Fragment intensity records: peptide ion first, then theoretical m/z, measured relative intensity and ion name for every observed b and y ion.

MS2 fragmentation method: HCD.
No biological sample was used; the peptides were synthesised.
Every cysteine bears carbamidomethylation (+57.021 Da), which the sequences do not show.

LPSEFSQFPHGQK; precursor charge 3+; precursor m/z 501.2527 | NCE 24
694.833;100 <y12²⁺>
646.307;95 <y11²⁺>
566.305;47 <y5>
538.270;32 <y9²⁺>
211.144;24 <b2>
283.656;15 <y5²⁺>
789.378;15 <b7>
713.373;13 <y6>
464.735;12 <y8²⁺>
602.791;12 <y10²⁺>
678.323;10 <b12²⁺>
332.193;8 <y3>
469.252;7 <y4>
427.219;6 <b4>
928.464;6 <y8>
574.287;5 <b5>
147.113;5 <y1>
357.190;4 <y6²⁺>
298.176;4 <b3>
1075.532;3 <y9>
841.432;3 <y7>
936.446;3 <b8>
661.319;3 <b6>
585.783;2 <b10²⁺>
275.171;1 <y2>
421.219;1 <y7²⁺>
235.130;1 <y4²⁺>
614.293;1 <b11²⁺>
1204.575;1 <y10>

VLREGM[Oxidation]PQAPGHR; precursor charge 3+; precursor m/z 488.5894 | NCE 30
466.252;100 <y4>
702.360;70 <b6>
537.289;50 <y5>
233.630;24 <y4²⁺>
381.704;17 <y7²⁺>
175.119;15 <y1>
464.239;14 <b8²⁺>
762.401;13 <y7>
555.325;11 <b5>
351.684;11 <b6²⁺>
499.758;8 <b9²⁺>
682.846;7 <y12²⁺>
369.199;6 <y3>
576.795;6 <b11²⁺>
665.348;5 <y6>
998.509;5 <b9>
626.304;5 <y11²⁺>
400.210;4 <b7²⁺>
927.472;2 <b8>
213.160;1 <b2>
269.148;1 <y5²⁺>

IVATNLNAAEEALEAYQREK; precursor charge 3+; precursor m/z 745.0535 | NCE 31
213.160;100 <b2>
1011.000;100 <y18²⁺>
811.394;49 <y14²⁺>
975.482;48 <y17²⁺>
924.958;37 <y16²⁺>
794.416;33 <y6>
923.458;28 <y7>
867.936;26 <y15²⁺>
723.378;24 <y5>
1436.702;22 <y12>
754.373;22 <y13²⁺>
1036.542;21 <y8>
147.113;19 <y1>
1107.579;19 <y9>
1365.664;18 <y11>
1236.622;17 <y10>
560.315;17 <y4>
718.854;17 <y12²⁺>
284.197;16 <b3>
1507.739;12 <y13>
1060.535;12 <y19²⁺>
432.257;10 <y3>
1621.782;8 <y14>
683.336;8 <y11²⁺>
979.503;6 <b18²⁺>
997.531;4 <b10>
618.815;4 <y10²⁺>
554.293;4 <y9²⁺>
462.233;2 <y7²⁺>

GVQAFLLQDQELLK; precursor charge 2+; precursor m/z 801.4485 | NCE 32
986.552;100 <y8>
285.156;87 <b3>
1099.636;75 <y9>
356.193;60 <b4>
1246.704;56 <y10>
873.468;56 <y7>
745.409;46 <y6>
147.113;38 <y1>
1317.741;34 <y11>
157.097;31 <b2>
616.345;30 <b6>
630.382;29 <y5>
503.261;28 <b5>
260.197;20 <y2>
373.281;13 <y3>
729.429;8 <b7>
502.324;8 <y4>
723.404;7 <y12²⁺>